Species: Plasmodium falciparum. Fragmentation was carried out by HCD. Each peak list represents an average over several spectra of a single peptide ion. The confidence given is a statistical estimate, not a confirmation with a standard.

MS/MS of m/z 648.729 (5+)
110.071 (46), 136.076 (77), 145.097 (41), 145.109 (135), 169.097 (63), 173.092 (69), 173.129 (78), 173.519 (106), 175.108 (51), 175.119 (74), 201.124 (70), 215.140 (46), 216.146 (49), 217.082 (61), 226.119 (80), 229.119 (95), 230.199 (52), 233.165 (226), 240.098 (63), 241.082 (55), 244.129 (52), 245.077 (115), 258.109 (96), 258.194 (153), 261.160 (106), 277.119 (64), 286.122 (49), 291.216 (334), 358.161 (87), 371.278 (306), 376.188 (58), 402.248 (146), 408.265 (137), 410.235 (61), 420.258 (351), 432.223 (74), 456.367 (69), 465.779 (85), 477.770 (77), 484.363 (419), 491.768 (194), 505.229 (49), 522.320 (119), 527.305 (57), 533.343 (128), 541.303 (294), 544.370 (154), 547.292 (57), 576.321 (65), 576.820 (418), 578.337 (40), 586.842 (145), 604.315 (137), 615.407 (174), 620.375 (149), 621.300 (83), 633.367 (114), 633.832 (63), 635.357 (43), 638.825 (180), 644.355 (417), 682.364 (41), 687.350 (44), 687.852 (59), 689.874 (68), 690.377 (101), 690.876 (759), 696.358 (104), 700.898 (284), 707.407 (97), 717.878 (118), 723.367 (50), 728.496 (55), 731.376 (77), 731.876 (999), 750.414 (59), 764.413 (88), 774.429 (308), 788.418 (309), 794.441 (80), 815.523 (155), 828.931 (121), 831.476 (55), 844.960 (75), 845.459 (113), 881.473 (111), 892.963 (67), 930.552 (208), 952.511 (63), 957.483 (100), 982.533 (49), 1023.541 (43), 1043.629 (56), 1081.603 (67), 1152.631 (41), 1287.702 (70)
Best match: [+144.1021]-EK[+144.1021]LC[+57.0215]YVALDFEQEMATAASSSSLEK[+144.1021]
Confidence: firm, 99%
Formula: C132[13C]9H227N32[15N]3O47S2
Explained intensity: 36%
Peak annotations: b9++ at 690.876, b7++ at 576.820, y2+ at 420.258, y1+ at 291.216, b6++ at 541.303, b5++ at 491.768, y4+ at 620.375, y2-H2O+ at 402.248, intact tag at 145.109, y3+ at 533.343, b11++ at 828.931, b8++ at 633.367, y7+ at 881.473, y5-NH3+ at 690.377, b13++ at 957.483, y5+ at 707.407, b10++ at 764.413, int. ATA-H2O at 226.119, y6+ at 794.441, imm. Y at 136.076, b6+ at 1081.603, b12++ at 892.963, y8+ at 952.511, b4++ at 410.235, int. LDF at 376.188, int. ATA at 244.129, int. LDFE at 505.229, b5+ at 982.533, y9+ at 1023.541, b9-NH3++ at 682.364, b7+ at 1152.631